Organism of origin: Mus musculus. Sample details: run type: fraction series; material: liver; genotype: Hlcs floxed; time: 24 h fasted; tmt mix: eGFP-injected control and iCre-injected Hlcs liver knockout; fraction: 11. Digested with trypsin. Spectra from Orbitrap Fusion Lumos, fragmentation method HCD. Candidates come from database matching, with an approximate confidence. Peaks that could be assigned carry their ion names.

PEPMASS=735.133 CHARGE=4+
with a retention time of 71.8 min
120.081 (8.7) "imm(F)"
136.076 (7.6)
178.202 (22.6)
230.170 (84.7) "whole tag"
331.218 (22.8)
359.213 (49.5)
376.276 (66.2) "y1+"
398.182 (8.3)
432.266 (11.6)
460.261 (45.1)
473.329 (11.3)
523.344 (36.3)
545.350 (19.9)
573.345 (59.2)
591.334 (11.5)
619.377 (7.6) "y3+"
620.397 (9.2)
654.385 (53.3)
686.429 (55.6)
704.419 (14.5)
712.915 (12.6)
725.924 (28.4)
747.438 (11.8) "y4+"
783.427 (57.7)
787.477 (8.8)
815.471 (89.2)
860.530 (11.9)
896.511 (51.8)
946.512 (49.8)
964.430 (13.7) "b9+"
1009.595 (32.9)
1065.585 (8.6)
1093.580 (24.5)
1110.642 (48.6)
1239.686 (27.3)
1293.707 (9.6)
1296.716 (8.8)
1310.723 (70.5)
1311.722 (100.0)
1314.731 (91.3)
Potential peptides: {"HEPVGVC[Carbamidomethyl]GQIIPWNFPLVM[Oxidation]QGWK[TMT6plex]": "55%", "other": "45%"}
Precursor neutral mass: 2936.503 Da